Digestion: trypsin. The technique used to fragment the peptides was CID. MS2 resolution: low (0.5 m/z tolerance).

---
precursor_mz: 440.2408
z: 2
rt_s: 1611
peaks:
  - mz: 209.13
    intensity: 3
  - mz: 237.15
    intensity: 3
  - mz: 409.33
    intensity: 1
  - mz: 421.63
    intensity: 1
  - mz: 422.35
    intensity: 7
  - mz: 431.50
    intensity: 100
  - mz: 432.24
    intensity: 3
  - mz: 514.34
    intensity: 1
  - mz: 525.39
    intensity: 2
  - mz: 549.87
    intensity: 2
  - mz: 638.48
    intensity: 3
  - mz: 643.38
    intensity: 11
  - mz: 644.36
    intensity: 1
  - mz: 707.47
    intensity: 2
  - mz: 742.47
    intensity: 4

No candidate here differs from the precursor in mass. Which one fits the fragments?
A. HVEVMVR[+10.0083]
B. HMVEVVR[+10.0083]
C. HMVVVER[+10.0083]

Answer: A (HVEVMVR[+10.0083]). Counting the matched b and y ions gives 4 for A, 1 for B and 1 for C.

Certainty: 95%
Labelled peaks:
643.38,y5
742.47,y6 +V
237.15,b2 +HV
209.13,a2
431.50,prec-H2O++
644.36,y5 iso1